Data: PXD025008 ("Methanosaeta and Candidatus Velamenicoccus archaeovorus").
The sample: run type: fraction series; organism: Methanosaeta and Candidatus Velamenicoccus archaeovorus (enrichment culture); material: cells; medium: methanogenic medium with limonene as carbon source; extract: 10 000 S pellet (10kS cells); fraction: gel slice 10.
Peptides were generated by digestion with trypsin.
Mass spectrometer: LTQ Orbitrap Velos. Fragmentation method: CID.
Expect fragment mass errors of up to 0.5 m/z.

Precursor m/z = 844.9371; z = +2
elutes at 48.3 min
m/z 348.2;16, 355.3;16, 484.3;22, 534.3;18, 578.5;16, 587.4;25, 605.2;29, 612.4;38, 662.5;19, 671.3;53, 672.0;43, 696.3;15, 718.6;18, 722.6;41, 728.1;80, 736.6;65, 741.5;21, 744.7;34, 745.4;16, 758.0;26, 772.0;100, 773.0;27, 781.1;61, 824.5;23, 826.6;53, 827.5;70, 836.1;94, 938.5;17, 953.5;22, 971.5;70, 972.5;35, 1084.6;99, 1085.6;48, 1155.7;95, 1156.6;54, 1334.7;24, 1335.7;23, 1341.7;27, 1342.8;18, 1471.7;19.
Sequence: SFLWALETEKEHAK (99%)
Modifications: none; Calculated mass: 1687.8570 Da; Bonds covered: 11 of 13
Peak annotations:
m/z 348.2;16 b3, 355.3;16 y3, 484.3;22 y4, 534.3;18 b4, 578.5;16 y10(2+), 587.4;25 b5-H2O, 605.2;29 b5, 612.4;38 y5, 662.5;19 y11-H2O(2+), 671.3;53 y11(2+), 672.0;43 ?, 696.3;15 ?, 718.6;18 b6, 722.6;41 ?, 728.1;80 y12(2+), 736.6;65 b12(2+), 741.5;21 y6, 744.7;34 ?, 745.4;16 ?, 758.0;26 ?, 772.0;100 b13(2+), 773.0;27 ?, 781.1;61 ?, 824.5;23 y7-H2O, 826.6;53 ?, 827.5;70 ?, 836.1;94 precursor-H2O(2+), 938.5;17 ?, 953.5;22 y8-H2O, 971.5;70 y8, 972.5;35 y8+i, 1084.6;99 y9, 1085.6;48 y9+i, 1155.7;95 y10, 1156.6;54 y10+i, 1334.7;24 b11, 1335.7;23 b11+i, 1341.7;27 y11, 1342.8;18 y11+i, 1471.7;19 b12.